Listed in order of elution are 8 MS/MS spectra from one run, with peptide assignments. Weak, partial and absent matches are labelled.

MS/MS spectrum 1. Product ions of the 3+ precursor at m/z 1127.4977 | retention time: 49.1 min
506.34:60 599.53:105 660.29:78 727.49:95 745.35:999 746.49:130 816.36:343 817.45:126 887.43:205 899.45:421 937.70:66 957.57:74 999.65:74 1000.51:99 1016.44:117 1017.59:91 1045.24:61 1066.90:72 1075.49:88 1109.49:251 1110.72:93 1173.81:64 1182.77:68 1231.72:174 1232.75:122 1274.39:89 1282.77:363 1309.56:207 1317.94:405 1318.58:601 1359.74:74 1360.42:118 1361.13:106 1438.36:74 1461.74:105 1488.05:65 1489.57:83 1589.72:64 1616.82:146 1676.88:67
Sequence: KAAEMEPATAEETGAESSGATESQEAAPAATEEK as its M+1 isotope (uncertain)
Annotation:
506.34 60 y4
599.53 105 none
660.29 78 b6
727.49 95 none
745.35 999 y7
746.49 130 y7 iso1
816.36 343 y8
817.45 126 y8 iso1
887.43 205 y9
899.45 421 none
937.70 66 none
957.57 74 none
999.65 74 none
1000.51 99 b10
1016.44 117 y10
1017.59 91 y10 iso1
1045.24 61 none
1066.90 72 none
1075.49 88 none
1109.49 251 b23-H2O²⁺
1110.72 93 none
1173.81 64 none
1182.77 68 b24²⁺
1231.72 174 y12
1232.75 122 y12 iso1
1274.39 89 none
1282.77 363 b26²⁺
1309.56 207 b27-NH3²⁺ or b27-H2O²⁺
1317.94 405 b27²⁺
1318.58 601 none
1359.74 74 b13
1360.42 118 y28²⁺ or y13
1361.13 106 none
1438.36 74 none
1461.74 105 y14
1488.05 65 b31²⁺
1489.57 83 none
1589.72 64 y16
1616.82 146 b16
1676.88 67 y17

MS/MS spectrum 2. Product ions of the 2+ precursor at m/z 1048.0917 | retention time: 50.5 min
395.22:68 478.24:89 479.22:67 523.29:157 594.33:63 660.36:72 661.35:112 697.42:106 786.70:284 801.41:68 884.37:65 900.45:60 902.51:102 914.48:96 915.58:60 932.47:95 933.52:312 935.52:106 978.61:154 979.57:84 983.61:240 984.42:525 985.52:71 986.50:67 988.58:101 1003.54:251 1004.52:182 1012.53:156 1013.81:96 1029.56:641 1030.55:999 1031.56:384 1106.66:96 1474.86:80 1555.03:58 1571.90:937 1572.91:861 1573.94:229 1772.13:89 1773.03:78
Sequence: KPPTVPPAAEKPALPAEQPR as its M+1 isotope (probable)
Annotation:
395.22 68 none
478.24 89 none
479.22 67 none
523.29 157 b5
594.33 63 none
660.36 72 none
661.35 112 none
697.42 106 y6
786.70 284 y15²⁺
801.41 68 none
884.37 65 none
900.45 60 none
902.51 102 none
914.48 96 none
915.58 60 none
932.47 95 none
933.52 312 none
935.52 106 none
978.61 154 y9
979.57 84 y9 iso1
983.61 240 y19²⁺
984.42 525 none
985.52 71 none
986.50 67 none
988.58 101 b10
1003.54 251 none
1004.52 182 none
1012.53 156 none
1013.81 96 none
1029.56 641 none
1030.55 999 none
1031.56 384 none
1106.66 96 y10
1474.86 80 y14
1555.03 58 y15-NH3
1571.90 937 y15
1572.91 861 y15 iso1
1573.94 229 none
1772.13 89 y17
1773.03 78 y17 iso1

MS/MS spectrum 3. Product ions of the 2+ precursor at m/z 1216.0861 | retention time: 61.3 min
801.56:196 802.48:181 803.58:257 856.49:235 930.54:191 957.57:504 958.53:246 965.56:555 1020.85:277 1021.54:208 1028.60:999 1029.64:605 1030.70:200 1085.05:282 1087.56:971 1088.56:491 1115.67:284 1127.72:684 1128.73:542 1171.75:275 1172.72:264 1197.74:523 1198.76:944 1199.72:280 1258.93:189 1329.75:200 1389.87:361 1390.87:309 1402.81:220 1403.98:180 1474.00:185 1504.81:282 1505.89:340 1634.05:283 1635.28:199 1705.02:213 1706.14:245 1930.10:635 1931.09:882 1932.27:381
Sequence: MLQQPQAEDYVVATNETHTVR as its M+1 isotope (favoured); else MLQ[Deamidated]QPQAEDYVVATNETHTVR (outside chance)
Annotation for the leading candidate:
801.56 196 none
802.48 181 none
803.58 257 none
856.49 235 y7
930.54 191 none
957.57 504 y8
958.53 246 y8 iso1
965.56 555 y17²⁺
1020.85 277 y18-H2O²⁺
1021.54 208 none
1028.60 999 y9
1029.64 605 y9 iso1
1030.70 200 none
1085.05 282 none
1087.56 971 none
1088.56 491 none
1115.67 284 none
1127.72 684 y10
1128.73 542 y10 iso1
1171.75 275 none
1172.72 264 none
1197.74 523 none
1198.76 944 none
1199.72 280 none
1258.93 189 none
1329.75 200 none
1389.87 361 y12
1390.87 309 y12 iso1
1402.81 220 b12
1403.98 180 b12 iso1
1474.00 185 none
1504.81 282 y13
1505.89 340 none
1634.05 283 y14
1635.28 199 none
1705.02 213 y15
1706.14 245 y15 iso1
1930.10 635 y17
1931.09 882 y17 iso1
1932.27 381 none

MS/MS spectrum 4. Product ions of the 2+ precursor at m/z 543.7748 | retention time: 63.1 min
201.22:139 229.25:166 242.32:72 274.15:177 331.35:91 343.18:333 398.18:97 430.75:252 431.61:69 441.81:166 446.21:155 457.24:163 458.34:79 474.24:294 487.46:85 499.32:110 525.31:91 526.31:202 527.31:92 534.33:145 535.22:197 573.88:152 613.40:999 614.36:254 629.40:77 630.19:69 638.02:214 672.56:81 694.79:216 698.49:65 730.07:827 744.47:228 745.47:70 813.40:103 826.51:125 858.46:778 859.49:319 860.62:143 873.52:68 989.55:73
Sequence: PMNMPIEVR (secure)
Annotation:
201.22 139 a2
229.25 166 b2
242.32 72 none
274.15 177 y2
331.35 91 none
343.18 333 b3
398.18 97 none
430.75 252 none
431.61 69 none
441.81 166 none
446.21 155 a4
457.24 163 b4-NH3
458.34 79 none
474.24 294 b4
487.46 85 none
499.32 110 y4-NH3
525.31 91 none
526.31 202 none
527.31 92 none
534.33 145 none
535.22 197 none
573.88 152 none
613.40 999 y5
614.36 254 y5 iso1
629.40 77 none
630.19 69 none
638.02 214 none
672.56 81 none
694.79 216 none
698.49 65 none
730.07 827 none
744.47 228 y6
745.47 70 y6 iso1
813.40 103 b7
826.51 125 none
858.46 778 y7
859.49 319 y7 iso1
860.62 143 none
873.52 68 none
989.55 73 y8

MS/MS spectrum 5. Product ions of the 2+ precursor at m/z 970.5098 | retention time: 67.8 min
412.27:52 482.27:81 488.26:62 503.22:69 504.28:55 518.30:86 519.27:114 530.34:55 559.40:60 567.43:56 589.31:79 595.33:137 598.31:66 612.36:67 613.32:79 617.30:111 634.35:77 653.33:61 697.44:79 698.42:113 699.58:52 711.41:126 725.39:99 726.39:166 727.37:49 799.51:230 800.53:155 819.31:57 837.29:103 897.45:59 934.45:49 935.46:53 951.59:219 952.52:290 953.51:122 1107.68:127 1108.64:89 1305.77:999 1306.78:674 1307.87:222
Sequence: SYVNGIPTPLGGTHEAGLR as its M+1 isotope (uncertain)
Annotation:
412.27 52 none
482.27 81 none
488.26 62 none
503.22 69 b5-H2O
504.28 55 none
518.30 86 none
519.27 114 none
530.34 55 none
559.40 60 none
567.43 56 none
589.31 79 none
595.33 137 none
598.31 66 none
612.36 67 none
613.32 79 none
617.30 111 b6-NH3
634.35 77 b6
653.33 61 y13²⁺
697.44 79 none
698.42 113 none
699.58 52 none
711.41 126 none
725.39 99 none
726.39 166 none
727.37 49 none
799.51 230 none
800.53 155 none
819.31 57 none
837.29 103 none
897.45 59 y9
934.45 49 none
935.46 53 none
951.59 219 none
952.52 290 none
953.51 122 none
1107.68 127 y11
1108.64 89 y11 iso1
1305.77 999 y13
1306.78 674 y13 iso1
1307.87 222 none

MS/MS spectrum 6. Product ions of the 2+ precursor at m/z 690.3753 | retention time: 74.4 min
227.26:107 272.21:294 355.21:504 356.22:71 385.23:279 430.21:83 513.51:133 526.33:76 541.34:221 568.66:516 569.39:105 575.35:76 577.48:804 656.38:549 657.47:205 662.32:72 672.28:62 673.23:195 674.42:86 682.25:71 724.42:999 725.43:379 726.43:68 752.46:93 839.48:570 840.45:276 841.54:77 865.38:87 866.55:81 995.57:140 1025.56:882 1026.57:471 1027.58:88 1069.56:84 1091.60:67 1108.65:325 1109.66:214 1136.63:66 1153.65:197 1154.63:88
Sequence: IIQWDPNQLPR (secure)
Annotation:
227.26 107 b2
272.21 294 y2
355.21 504 b3
356.22 71 b3 iso1
385.23 279 y3
430.21 83 none
513.51 133 y8²⁺ or y4
526.33 76 none
541.34 221 b4
568.66 516 none
569.39 105 none
575.35 76 none
577.48 804 y9²⁺
656.38 549 b5
657.47 205 b5 iso1
662.32 72 none
672.28 62 none
673.23 195 none
674.42 86 none
682.25 71 none
724.42 999 y6
725.43 379 y6 iso1
726.43 68 none
752.46 93 none
839.48 570 y7
840.45 276 y7 iso1
841.54 77 none
865.38 87 none
866.55 81 none
995.57 140 b8
1025.56 882 y8
1026.57 471 y8 iso1
1027.58 88 none
1069.56 84 none
1091.60 67 b9-NH3
1108.65 325 b9
1109.66 214 b9 iso1
1136.63 66 y9-NH3
1153.65 197 y9
1154.63 88 y9 iso1

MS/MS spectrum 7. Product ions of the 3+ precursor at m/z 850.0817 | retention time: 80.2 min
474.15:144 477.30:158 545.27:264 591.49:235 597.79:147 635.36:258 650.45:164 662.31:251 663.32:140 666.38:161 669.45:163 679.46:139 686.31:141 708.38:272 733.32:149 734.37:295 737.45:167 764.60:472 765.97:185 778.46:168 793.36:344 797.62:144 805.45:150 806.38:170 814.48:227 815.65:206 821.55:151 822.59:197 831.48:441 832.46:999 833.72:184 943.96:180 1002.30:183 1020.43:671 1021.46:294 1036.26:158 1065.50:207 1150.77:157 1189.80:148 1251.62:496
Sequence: VAPERPVGLFQ[Deamidated]GYLGDDAANAAC[Carbamidomethyl]R (favoured); else VAPERPVGLFQGYLGDDAANAAC[Carbamidomethyl]R as its M+1 isotope (outside chance)
Either deamidation, or the instrument picked a heavier isotope.
Annotation for the leading candidate:
474.15 144 none
477.30 158 y4
545.27 264 none
591.49 235 y5
597.79 147 none
635.36 258 none
650.45 164 b6
662.31 251 y6
663.32 140 y6 iso1
666.38 161 none
669.45 163 none
679.46 139 none
686.31 141 none
708.38 272 b13²⁺
733.32 149 y7
734.37 295 none
737.45 167 none
764.60 472 b14²⁺
765.97 185 none
778.46 168 a8
793.36 344 b15²⁺
797.62 144 none
805.45 150 none
806.38 170 b8
814.48 227 none
815.65 206 none
821.55 151 none
822.59 197 none
831.48 441 none
832.46 999 none
833.72 184 none
943.96 180 b18²⁺
1002.30 183 none
1020.43 671 y10
1021.46 294 y10 iso1
1036.26 158 none
1065.50 207 none
1150.77 157 none
1189.80 148 y22²⁺
1251.62 496 none

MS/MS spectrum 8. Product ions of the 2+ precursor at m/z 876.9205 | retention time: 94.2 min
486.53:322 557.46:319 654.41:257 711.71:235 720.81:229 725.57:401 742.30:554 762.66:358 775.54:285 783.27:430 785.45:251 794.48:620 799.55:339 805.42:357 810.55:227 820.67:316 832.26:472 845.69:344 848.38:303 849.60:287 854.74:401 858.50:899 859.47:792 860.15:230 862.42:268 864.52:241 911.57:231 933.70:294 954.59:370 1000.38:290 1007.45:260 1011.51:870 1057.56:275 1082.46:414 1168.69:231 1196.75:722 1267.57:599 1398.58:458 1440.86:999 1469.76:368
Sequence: GLLAMANAGPGTNGSQFF (secure)
Annotation:
486.53 322 b5
557.46 319 b6
654.41 257 b7-NH3
711.71 235 none
720.81 229 none
725.57 401 b8-NH3
742.30 554 b8
762.66 358 none
775.54 285 none
783.27 430 none
785.45 251 none
794.48 620 none
799.55 339 b9
805.42 357 none
810.55 227 none
820.67 316 none
832.26 472 none
845.69 344 none
848.38 303 none
849.60 287 none
854.74 401 none
858.50 899 none
859.47 792 none
860.15 230 none
862.42 268 none
864.52 241 none
911.57 231 none
933.70 294 none
954.59 370 y9
1000.38 290 none
1007.45 260 none
1011.51 870 y10
1057.56 275 none
1082.46 414 y11
1168.69 231 b13
1196.75 722 y12
1267.57 599 y13
1398.58 458 y14
1440.86 999 b16
1469.76 368 y15

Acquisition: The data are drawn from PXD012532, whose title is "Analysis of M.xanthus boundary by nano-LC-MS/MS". The sample was sourced from Myxococcus xanthus DK 1622. Colony cells at interaction zone scraped from CTT agar, sonicated in PBS, reduced/alkylated, filter desalted, trypsin in-solution digest, ZipTip C18; nano-LC C18 (Reprosil) 120 min gradient, LTQ Orbitrap Velos Pro, DDA top10 CID. Conditions of this sample: strain: DK1622; material: colony cells from interaction zone; medium: CTT agar (1.5%); pairing: wild type with wild type (non-boundary); genotype: wild type. Cleaved with trypsin. Fragmentation by CID; spectra measured on LTQ Orbitrap Velos. MS2 resolution: low (0.5 m/z tolerance).